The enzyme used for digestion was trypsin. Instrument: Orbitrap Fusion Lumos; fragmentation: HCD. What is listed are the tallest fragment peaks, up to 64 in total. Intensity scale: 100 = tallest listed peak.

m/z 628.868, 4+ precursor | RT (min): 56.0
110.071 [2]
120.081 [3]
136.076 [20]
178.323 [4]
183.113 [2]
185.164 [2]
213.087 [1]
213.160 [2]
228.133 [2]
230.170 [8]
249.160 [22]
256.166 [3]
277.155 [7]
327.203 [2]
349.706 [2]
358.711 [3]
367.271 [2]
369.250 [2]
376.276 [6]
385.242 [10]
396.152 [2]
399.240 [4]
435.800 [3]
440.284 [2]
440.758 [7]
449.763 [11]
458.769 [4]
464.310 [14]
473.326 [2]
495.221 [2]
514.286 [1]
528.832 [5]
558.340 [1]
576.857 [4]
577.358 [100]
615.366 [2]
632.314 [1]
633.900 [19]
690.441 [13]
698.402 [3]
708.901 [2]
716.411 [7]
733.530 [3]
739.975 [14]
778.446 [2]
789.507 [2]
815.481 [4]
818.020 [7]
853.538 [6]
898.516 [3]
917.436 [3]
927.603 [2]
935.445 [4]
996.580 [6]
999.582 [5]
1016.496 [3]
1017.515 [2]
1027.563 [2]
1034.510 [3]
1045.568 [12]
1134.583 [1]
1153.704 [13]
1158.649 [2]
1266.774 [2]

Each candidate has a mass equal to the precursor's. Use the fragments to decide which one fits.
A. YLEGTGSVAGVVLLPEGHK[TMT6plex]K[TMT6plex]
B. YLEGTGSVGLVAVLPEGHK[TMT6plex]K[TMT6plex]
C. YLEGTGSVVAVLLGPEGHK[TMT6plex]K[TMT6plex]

A
Tally of matched b and y ions: 19 for A, 14 for B and 12 for C.

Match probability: 0.99
Annotated peaks: 110.071: Imm-H, 136.076: Imm-Y, 185.164: internal-VL-28, 213.160: internal-VL, 228.133: internal-VAG, 230.170: tag ion, 249.160: a2, 256.166: internal-GVV, 277.155: b2, 327.203: internal-VAGV, 367.271: y2^2, 369.250: internal-GVVL, 376.276: y1, 385.242: y6^3, 435.800: y3^2, 464.310: y4^2, 528.832: y5^2, 577.358: y6^2, 633.900: y7^2, 690.441: y8^2, 733.530: y2, 739.975: y9^2, 789.507: y10^2, 818.020: y11^2, 853.538: y12^2, 917.436: b10-18, 927.603: y4, 935.445: b10, 1016.496: b11-18, 1034.510: b11, 1153.704: y6